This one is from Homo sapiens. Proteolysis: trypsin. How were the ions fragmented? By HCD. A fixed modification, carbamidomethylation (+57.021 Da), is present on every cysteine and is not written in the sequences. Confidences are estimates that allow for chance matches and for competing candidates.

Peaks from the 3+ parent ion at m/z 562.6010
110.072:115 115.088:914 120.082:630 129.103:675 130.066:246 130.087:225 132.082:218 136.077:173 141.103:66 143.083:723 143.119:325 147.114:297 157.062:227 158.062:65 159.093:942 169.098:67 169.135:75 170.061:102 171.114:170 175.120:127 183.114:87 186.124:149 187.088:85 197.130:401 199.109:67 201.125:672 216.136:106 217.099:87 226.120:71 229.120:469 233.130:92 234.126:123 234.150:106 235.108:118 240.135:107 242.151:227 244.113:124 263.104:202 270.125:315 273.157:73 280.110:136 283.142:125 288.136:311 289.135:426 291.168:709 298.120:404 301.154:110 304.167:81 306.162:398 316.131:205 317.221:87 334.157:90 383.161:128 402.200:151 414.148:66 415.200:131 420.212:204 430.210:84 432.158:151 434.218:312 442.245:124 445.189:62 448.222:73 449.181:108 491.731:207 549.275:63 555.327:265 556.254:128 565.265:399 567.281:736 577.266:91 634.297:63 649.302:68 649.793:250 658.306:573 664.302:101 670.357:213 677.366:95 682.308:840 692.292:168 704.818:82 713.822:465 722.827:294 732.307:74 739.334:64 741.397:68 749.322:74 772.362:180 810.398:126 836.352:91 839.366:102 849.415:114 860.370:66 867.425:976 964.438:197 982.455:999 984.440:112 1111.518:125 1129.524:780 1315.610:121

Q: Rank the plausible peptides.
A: AAVEWFDGKDFQ[Deamidated]GSK
Reliability: near certain, 99%

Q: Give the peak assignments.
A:
y9+: 982.455
y8+: 867.425
W immonium: 159.093
a2+: 115.088
y6+: 682.308
y10+: 1129.524
y5+: 567.281
b2+: 143.083
y3+: 291.168
y1-H2O+: 129.103
int(VE-CO): 201.125
F immonium: 120.082
y11++: 658.306
int(VE): 229.120
y12-H2O++: 713.822
int(EW-H2O): 298.120
y10++: 565.265
int(WF-CO): 306.162
int(AV-CO): 143.119
y8++: 434.218
int(EW-CO): 288.136
y1+: 147.114
y12++: 722.827
y11-NH3++: 649.793
b3+: 242.151
y1-NH3+: 130.087
y9++: 491.731
int(EW): 316.131
y4+: 420.212
int(FD): 263.104
y9-H2O+: 964.438
y13++: 772.362
int(AV): 171.114
y4-H2O+: 402.200
int(GK): 186.124
int(VEW): 415.200
y7+: 810.398
y10-H2O+: 1111.518
y11+: 1315.610
int(FD-CO): 235.108
y8-H2O+: 849.415
int(DGK): 301.154
y2-H2O+: 216.136
y6-H2O+: 664.302
int(WF): 334.157
y3-H2O+: 273.157
int(FDGK): 448.222
y11-H2O++: 649.302
y5-H2O+: 549.275

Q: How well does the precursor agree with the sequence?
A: Computed m/z 562.5984, giving +4.7 ppm error.

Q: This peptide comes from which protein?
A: RNA-binding protein EWS (EWSR1, Q01844), residues 425 to 439.

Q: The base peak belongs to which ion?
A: For m/z 982.455, the assignment is y9+: the last 9 residues (DGKDFQGSK), charge 1+.